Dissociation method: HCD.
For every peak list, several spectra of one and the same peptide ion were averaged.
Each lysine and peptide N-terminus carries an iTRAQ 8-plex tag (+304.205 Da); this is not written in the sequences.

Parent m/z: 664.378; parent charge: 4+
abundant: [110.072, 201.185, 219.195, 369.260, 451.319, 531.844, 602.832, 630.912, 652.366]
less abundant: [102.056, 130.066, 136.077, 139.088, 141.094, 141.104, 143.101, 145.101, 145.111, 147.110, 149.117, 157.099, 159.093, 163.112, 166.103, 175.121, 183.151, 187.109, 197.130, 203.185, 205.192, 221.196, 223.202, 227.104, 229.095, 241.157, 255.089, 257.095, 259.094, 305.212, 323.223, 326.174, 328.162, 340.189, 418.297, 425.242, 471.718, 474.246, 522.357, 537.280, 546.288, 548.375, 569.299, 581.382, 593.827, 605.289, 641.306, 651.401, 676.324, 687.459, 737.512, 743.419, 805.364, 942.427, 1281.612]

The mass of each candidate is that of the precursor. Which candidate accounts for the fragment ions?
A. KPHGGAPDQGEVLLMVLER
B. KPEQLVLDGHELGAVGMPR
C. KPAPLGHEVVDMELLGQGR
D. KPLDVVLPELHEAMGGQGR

KPLDVVLPELHEAMGGQGR, choice D. A count of matched b and y ions gives 3 for A, 4 for B, 3 for C and 15 for D.

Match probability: 0.99
Peak labels: immonium E at 102.06, immonium H at 110.07, y1 at 175.12, intact tag at 305.21, int(PLD) at 326.17, int(LPE) at 340.19, b1 2+ at 369.26, int(PLDV) at 425.24, y9 2+ at 471.72, y5 at 474.25, b4 2+ at 531.84, b5 2+ at 581.38, y6 at 605.29, b6 2+ at 630.91, y12 2+ at 641.31, y7 at 676.32, b7 2+ at 687.46, b1 at 737.51, y8 at 805.36, y9 at 942.43, y12 at 1281.61